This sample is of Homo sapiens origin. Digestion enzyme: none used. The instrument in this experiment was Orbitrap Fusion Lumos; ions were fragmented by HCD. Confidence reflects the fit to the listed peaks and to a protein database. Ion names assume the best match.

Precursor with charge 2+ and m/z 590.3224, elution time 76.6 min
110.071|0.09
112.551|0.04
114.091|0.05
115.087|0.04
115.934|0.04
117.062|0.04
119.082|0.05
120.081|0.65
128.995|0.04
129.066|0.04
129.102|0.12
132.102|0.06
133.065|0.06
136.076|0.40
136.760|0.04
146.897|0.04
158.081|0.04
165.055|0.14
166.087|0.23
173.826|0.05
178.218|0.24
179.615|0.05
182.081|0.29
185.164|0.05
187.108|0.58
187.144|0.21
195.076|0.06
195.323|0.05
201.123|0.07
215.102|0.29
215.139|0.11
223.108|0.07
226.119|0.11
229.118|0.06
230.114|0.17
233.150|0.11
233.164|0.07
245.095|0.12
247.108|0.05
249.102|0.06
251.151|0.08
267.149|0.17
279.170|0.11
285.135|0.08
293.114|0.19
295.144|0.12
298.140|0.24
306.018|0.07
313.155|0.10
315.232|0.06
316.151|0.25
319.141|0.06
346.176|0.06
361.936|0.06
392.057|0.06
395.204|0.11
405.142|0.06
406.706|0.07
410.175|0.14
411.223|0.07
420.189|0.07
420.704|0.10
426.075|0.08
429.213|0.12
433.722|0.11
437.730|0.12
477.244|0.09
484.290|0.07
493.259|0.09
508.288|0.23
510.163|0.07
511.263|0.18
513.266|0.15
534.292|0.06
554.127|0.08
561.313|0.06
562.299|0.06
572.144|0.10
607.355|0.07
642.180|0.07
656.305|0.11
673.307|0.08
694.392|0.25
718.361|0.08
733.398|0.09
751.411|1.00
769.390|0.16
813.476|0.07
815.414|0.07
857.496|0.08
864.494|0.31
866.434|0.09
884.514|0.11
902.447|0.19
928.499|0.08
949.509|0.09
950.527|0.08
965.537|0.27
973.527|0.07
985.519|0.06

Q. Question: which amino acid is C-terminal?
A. Tyrosine (Y)

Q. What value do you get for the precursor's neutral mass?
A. It is 1178.630 Da, since (m/z − 1.00728) × 2 gives that value.

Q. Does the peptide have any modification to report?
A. No, none.

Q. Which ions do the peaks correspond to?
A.
* 182.081 = y1+
* 395.204 = y3+
* 508.288 = y4+
* 607.355 = y5+
* 694.392 = y6+
* 751.411 = y7+
* 864.494 = y8+
* 965.537 = y9+
* 215.102 = b2+
* 316.151 = b3+
* 733.398 = y7-H2O+
* 298.140 = b3-H2O+
* 411.223 = b4-H2O+
* 187.108 = a2+
* 136.076 = immonium Y

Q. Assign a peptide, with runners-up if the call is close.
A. DVTLGSVLGRY 0.99

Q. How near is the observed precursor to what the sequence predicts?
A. The deviation from the calculated m/z of 590.3220 is +0.6 ppm.

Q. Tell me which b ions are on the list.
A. b2 and b3.

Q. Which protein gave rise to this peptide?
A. Peroxisomal acyl-coenzyme A oxidase 1 (ACOX1, Q15067), residues 614 to 624.